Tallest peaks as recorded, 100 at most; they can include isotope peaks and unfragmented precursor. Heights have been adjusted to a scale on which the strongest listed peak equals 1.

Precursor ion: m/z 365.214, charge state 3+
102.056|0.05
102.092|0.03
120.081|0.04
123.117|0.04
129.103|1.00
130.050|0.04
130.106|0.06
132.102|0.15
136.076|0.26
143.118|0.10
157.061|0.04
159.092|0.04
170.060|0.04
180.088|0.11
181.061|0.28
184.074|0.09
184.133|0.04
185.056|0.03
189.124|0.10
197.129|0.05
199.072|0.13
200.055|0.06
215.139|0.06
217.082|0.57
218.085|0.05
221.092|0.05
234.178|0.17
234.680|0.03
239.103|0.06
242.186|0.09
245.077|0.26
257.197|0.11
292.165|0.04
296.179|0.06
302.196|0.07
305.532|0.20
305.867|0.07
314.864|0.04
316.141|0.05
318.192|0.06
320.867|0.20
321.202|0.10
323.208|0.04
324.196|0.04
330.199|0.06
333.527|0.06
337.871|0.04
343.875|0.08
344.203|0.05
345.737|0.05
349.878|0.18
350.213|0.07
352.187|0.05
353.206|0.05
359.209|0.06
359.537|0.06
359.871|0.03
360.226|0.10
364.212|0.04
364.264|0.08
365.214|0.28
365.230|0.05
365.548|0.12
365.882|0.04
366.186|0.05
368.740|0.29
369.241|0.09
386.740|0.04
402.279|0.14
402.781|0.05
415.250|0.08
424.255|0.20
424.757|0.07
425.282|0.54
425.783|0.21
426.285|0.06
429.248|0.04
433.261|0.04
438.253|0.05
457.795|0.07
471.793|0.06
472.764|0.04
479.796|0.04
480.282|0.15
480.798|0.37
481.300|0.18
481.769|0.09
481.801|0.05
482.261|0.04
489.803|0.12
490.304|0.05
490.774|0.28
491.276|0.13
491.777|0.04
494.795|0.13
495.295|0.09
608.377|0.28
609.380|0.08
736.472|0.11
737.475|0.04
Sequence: DELKKKYGI
Assignment confidence: 0.99
Molecular formula: C50H84N12O15; Monoisotopic mass: 1092.6179 Da; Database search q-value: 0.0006; Precursor neutral mass: 1092.620 Da; Residues whose order the peaks leave open: none
Fragment assignments: 132.102 is y1, 189.124 is y2, 352.187 is y3, 480.282 is y4, 608.377 is y5, 736.472 is y6, 368.740 is y6^2, 425.282 is y7^2, 489.803 is y8^2, 245.077 is b2, 481.769 is b8^2, 296.179 is y5-NH3^2, 360.226 is y6-NH3^2, 480.798 is y8-H2O^2, 472.764 is b8-H2O^2, 217.082 is a2, 359.209 is p-H2O^3, 359.537 is p-NH3^3, 365.214 is p^3, 102.056 is E immonium, 136.076 is Y immonium, 218.085 is a2 iso1, 359.871 is p-NH3^3 iso1, 365.548 is p^3 iso1, 365.882 is p^3 iso2, 369.241 is y6^2 iso1, 425.783 is y7^2 iso1, 426.285 is y7^2 iso2, 481.300 is y8-H2O^2 iso1, 481.801 is y8-H2O^2 iso2, 490.304 is y8^2 iso1, 609.380 is y5 iso1, 737.475 is y6 iso1

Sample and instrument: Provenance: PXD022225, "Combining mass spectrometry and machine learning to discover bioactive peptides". Source species: Mus musculus. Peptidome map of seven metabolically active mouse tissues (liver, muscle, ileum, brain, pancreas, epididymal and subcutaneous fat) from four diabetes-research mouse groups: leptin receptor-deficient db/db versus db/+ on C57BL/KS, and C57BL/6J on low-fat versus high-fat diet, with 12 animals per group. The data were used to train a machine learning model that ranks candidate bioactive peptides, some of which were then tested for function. There was no protease digestion in this experiment. Fragmentation by HCD.